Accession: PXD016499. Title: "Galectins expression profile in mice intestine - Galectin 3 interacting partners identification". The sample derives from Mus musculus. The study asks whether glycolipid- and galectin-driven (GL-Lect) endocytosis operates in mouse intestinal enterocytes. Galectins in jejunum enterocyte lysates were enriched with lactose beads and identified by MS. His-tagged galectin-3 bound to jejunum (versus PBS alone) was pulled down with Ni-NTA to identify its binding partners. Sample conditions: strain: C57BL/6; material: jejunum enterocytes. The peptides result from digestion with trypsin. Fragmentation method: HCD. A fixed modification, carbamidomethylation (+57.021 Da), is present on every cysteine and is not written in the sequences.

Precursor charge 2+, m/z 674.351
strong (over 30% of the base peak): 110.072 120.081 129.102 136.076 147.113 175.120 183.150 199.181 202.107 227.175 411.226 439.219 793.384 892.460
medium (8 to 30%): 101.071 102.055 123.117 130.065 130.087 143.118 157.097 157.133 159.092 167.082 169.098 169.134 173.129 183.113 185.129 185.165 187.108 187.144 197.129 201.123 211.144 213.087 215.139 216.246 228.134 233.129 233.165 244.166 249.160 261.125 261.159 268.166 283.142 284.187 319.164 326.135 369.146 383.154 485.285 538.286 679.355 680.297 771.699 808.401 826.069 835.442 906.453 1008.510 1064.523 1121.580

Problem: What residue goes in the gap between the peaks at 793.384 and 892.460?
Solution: Here the gap is 99.076, a match for valine (V) with its residue mass of 99.068.

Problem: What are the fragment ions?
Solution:
147.113,y1
261.159,y2
680.297,y6
793.384,y7
892.460,y8
228.134,b2
129.102,y1-18
130.087,y1-17
326.135,b3-17
439.219,b4-17
538.286,b5-17
101.071,a1

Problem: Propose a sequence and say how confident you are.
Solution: QVDIVITCTGNK (prob. 99%)

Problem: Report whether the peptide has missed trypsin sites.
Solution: Zero missed sites.

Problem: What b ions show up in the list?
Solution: b2.

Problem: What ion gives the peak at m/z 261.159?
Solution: It is y2 at m/z 261.159: the last 2 residues (NK), charge 1+.

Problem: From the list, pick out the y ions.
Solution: y1, y2, y6, y7 and y8.